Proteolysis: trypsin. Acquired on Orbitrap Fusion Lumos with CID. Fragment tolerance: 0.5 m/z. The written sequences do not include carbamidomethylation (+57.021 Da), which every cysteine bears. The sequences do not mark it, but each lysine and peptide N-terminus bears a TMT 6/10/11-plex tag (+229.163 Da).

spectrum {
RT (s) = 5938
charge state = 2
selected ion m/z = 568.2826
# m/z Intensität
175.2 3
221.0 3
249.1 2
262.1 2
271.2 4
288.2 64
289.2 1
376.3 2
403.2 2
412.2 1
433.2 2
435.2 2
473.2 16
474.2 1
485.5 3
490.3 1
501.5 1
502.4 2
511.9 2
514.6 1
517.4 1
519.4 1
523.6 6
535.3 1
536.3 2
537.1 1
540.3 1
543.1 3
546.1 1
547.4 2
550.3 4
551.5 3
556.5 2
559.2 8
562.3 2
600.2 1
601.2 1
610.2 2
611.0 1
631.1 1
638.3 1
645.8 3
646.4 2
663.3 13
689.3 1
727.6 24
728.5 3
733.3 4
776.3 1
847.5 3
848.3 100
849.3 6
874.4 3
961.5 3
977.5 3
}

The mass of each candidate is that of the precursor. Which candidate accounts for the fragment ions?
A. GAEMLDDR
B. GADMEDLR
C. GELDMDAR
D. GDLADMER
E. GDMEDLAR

B, sequence GADMEDLR. Matched b and y ions by option: 3 for A, 8 for B, 3 for C, 5 for D and 4 for E.

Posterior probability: 99%
Identified fragments: 175.2 y1, 288.2 y2, 403.2 y3, 663.3 y5, 473.2 b3, 733.3 b5, 848.3 b6, 961.5 b7, 271.2 y2-NH3, 559.2 precursor-H2O^2+, 474.2 b3 isotope, 849.3 b6 isotope